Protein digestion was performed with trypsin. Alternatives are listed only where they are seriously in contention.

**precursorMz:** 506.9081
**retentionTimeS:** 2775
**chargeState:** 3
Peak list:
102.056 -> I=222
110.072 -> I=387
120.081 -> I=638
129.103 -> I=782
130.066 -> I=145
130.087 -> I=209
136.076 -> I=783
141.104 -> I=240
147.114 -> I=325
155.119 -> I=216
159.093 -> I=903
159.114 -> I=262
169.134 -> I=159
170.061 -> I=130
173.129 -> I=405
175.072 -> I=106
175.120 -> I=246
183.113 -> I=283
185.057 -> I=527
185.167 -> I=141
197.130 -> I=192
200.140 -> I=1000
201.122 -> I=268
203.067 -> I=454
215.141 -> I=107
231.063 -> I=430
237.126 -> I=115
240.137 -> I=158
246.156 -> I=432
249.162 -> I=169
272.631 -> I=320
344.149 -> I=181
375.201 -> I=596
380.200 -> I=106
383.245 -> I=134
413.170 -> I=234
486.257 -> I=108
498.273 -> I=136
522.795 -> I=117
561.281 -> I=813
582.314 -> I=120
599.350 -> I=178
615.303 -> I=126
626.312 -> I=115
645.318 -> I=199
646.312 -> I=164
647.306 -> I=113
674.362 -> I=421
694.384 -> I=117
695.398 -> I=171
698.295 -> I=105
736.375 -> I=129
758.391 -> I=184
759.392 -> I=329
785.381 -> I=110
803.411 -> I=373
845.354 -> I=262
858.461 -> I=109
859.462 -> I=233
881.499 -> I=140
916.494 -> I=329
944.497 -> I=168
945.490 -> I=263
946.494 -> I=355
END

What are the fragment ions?
102.056 immonium E
159.093 immonium W
175.120 y1
203.067 a2
231.063 b2
246.156 y2
272.631 y4-NH3 2+
375.201 y3
486.257 DEKL internal
522.795 y8 2+
561.281 y4
674.362 y5
698.295 b6-H2O
803.411 y6
845.354 b7
916.494 y7

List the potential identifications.
  DDDEKLELWEAR | secure, 99%

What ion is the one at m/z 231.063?
The peak at m/z 231.063 belongs to b2, i.e. the first 2 residues (DD), charge 1+.

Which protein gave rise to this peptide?
D-lactate dehydrogenase [cytochrome] 1, mitochondrial (DLD1, P32891), residues 425 to 436.

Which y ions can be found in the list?
y1, y2, y3, y4, y5, y6, y7 and y8.